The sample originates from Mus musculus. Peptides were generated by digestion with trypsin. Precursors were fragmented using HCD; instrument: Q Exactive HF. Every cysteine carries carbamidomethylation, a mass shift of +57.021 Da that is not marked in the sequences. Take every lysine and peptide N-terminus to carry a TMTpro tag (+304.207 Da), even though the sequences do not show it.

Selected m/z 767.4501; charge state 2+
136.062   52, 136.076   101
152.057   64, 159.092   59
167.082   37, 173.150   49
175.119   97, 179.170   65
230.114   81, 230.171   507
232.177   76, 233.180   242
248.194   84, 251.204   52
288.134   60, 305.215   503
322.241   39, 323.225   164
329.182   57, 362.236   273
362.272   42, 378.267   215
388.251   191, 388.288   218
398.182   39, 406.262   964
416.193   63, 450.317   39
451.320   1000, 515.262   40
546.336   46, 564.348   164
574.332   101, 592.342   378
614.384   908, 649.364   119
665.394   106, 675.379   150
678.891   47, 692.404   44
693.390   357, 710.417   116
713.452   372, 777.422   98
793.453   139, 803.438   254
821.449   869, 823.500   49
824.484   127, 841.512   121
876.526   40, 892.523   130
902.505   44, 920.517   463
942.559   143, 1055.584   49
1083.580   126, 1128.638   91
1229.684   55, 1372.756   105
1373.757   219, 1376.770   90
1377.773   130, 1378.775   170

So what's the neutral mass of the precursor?
M = (m/z − 1.00728) × 2 = 1532.886 Da.

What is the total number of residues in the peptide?
Residue count: 7.

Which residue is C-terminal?
Lysine [K].

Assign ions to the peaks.
y1 +K 451.32
y2 +Y 614.38
y3 +V 713.45
y4 +Q 841.51
y5 +T 942.56
y6 +W 1128.64
b1 +T 406.26
b2 +W 592.34
b3 +T 693.39
b4 +Q 821.45
b5 +V 920.52
b6 +Y 1083.58
y4-H2O 823.50
y4-NH3 824.48
b2-H2O 574.33
b3-H2O 675.38
b4-H2O 803.44
b5-H2O 902.51
a1 378.27
a2 564.35
a3 665.39
a4 793.45
a5 892.52
a6 1055.58
internal TQ 230.11
internal WT 288.13
internal TQV 329.18
internal WTQ-H2O 398.18
internal WTQ 416.19
internal WTQV 515.26
imm Y 136.08
imm W 159.09
tag ion 305.22

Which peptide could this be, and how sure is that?
TWTQVYK - 0.99

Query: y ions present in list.
y1, y2, y3, y4, y5 and y6.

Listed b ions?
b1, b2, b3, b4, b5 and b6.

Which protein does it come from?
DNA topoisomerase 2-beta (Top2b, Q64511), residues 939 to 945.